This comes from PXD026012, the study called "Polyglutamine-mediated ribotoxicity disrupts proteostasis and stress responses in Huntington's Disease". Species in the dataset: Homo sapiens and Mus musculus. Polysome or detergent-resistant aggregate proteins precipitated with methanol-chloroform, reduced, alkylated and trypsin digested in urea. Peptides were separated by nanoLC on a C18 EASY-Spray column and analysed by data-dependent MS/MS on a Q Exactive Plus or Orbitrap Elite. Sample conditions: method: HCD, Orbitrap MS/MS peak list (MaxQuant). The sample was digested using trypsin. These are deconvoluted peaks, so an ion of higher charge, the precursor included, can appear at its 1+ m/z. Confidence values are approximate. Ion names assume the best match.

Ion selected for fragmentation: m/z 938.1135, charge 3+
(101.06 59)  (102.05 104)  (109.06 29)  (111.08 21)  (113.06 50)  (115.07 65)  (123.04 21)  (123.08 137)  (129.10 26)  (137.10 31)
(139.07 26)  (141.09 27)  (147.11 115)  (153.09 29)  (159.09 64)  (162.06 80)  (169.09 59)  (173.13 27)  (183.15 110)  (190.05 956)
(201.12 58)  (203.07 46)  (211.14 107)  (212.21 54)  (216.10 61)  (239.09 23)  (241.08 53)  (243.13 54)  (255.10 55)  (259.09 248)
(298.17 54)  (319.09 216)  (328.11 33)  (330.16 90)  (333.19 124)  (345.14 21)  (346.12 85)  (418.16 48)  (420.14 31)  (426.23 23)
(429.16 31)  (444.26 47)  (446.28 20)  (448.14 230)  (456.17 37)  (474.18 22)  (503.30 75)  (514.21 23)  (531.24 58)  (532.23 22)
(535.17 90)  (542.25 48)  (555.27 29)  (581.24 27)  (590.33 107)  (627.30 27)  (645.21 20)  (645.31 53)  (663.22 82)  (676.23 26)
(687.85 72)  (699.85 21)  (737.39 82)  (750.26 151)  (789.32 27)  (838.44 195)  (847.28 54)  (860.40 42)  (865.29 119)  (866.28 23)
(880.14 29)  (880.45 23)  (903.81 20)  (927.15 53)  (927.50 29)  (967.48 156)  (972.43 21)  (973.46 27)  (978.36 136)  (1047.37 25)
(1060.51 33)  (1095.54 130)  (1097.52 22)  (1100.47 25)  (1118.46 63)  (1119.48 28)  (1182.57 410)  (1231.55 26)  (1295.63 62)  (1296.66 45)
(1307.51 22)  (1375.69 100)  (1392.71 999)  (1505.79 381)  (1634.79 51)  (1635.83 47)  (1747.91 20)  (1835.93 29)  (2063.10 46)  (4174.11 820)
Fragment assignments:
mz,ion
147.11,y1
333.19,y2
446.28,y3
503.30,y4
590.33,y5
737.39,y6
838.44,y7
967.48,y8
1095.54,y9
1182.57,y10
1295.63,y11
1392.71,y12
1505.79,y13
1747.91,y15
190.05,b1
319.09,b2
448.14,b3
535.17,b4
663.22,b5
750.26,b6
865.29,b7
978.36,b8
1307.51,b11
129.10,y1-18
1375.69,y12-17
687.85,y12-18^2
255.10,b2-64
645.21,b5-18
847.28,b7-18
1047.37,b9-18
162.06,a1
420.14,a3
173.13,internal-IS-28
183.15,internal-LP-28
201.12,internal-IS
203.07,internal-SD
211.14,internal-LP
216.10,internal-SQ
241.08,internal-EE-18
243.13,internal-LE
259.09,internal-EE
298.17,internal-PLS
328.11,internal-EES-18
330.16,internal-SLE
345.14,internal-ESQ
346.12,internal-EES
418.16,internal-SQSD
426.23,internal-PLSQ
474.18,internal-EESQ
555.27,internal-PLSQE
102.05,imm. E
159.09,imm. W
Putative peptide: (+42.01)-M(+15.99)EESQSDISLELPLSQETFSGLWK (confidence 99%)
Modified residues: acetylation on the N-terminus and oxidation on M1; Error: +0.9 ppm; Explained intensity: 72%; Measured neutral mass: 2811.319 Da; Order not shown by the fragments: L10-E11